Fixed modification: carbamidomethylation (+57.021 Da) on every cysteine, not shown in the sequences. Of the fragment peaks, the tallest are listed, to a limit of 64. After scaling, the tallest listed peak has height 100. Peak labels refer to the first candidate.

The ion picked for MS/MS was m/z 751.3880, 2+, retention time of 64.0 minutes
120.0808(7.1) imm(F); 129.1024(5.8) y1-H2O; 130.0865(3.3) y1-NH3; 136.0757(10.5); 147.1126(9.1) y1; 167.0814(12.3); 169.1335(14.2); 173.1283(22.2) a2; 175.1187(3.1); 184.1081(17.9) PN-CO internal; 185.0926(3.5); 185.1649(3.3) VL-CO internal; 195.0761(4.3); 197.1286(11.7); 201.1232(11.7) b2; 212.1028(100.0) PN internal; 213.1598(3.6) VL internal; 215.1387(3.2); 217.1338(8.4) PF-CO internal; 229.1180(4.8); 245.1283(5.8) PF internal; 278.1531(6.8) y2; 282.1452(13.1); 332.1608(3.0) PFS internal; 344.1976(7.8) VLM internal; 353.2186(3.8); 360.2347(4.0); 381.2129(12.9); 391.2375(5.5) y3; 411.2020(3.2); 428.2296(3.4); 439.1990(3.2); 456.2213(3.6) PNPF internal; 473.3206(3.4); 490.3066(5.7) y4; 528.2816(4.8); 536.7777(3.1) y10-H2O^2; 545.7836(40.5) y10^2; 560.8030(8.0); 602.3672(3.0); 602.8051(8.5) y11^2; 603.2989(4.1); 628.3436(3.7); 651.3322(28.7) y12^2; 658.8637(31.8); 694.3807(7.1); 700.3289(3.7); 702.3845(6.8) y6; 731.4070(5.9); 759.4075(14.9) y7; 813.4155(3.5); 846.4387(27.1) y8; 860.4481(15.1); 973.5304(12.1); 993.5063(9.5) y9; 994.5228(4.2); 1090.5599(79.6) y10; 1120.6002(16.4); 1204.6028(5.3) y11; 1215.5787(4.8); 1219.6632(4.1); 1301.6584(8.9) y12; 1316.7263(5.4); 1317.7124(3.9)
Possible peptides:
#1 SIPNPFSGPDVLMK, 0.99
Formula: C68H108N16O20S | Share of listed intensity explained: 64% | Bond coverage: 11 of 13 | Protein match: Stress-induced-phosphoprotein 1 (PSYICH_LOCUS12212, A0A9P0D9B6) | Protein positions: 125-138 | Protein's organism: Psylliodes chrysocephalus | Neutral mass: 1500.761 Da | Order not fixed by the main ion series: S1-I2, P9-D10

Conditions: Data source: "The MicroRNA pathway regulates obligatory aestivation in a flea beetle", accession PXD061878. Material from Psylliodes chrysocephalus was analysed. Sample conditions: material: whole body, adult females (pool of 4). Proteolytic enzyme: trypsin. Which instrument and fragmentation? Q Exactive and HCD.